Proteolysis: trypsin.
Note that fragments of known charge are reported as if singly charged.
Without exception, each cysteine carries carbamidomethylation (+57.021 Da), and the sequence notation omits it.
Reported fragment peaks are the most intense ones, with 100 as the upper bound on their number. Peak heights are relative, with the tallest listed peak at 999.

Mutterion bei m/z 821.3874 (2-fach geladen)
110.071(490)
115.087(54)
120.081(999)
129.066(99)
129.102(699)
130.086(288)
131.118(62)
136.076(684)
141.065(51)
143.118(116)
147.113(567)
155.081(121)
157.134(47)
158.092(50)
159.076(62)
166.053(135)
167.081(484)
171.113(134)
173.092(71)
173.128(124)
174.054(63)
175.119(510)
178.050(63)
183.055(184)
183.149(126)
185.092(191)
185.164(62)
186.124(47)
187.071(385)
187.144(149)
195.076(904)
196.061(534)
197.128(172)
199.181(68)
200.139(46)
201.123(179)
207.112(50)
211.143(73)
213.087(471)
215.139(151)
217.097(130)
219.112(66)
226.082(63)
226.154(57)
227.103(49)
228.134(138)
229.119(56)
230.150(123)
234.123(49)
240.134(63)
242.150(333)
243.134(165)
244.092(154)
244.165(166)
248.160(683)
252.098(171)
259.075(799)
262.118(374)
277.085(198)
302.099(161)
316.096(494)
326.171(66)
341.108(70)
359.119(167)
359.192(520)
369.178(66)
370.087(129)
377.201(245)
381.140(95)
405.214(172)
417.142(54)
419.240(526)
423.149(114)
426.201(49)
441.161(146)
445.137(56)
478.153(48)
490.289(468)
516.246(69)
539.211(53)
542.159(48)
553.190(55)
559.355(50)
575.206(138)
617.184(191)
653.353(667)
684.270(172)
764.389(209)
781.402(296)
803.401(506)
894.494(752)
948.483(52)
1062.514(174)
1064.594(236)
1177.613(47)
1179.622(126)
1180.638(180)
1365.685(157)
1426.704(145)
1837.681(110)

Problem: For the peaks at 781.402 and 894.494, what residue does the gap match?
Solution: Gap 113.092: leucine or isoleucine (L/I), residue mass 113.084.

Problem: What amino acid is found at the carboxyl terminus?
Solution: Lysine (K).

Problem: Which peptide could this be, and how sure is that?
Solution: EM(+15.99)GEDGILQYLETK
Confidence: 99%
Lower-ranked matches: none

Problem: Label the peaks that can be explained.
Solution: 259.075 is b2-18, 894.494 is y7, 129.102 is y1-18, 136.076 is imm. Y, 248.160 is y2, 653.353 is y5, 147.113 is y1, 359.192 is y3-18, 316.096 is b3-18, 213.087 is b2-64, 490.289 is y4, 781.402 is y6, 130.086 is y1-17, 377.201 is y3, 1064.594 is y9, 764.389 is y6-17, 277.085 is b2, 617.184 is b6-18, 405.214 is LQY internal, 359.119 is GEDG internal, 302.099 is GED internal, 1365.685 is y12, 1179.622 is y10, 230.150 is y2-18, 445.137 is b4-18

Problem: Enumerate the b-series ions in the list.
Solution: b2.

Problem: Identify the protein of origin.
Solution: SFRICE_004313 (SFRICE_004313, A0A2H1VID4, Spodoptera frugiperda), residues 463 to 476.

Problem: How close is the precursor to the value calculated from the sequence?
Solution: The calculated m/z is 821.3875, so the error is -0.1 ppm.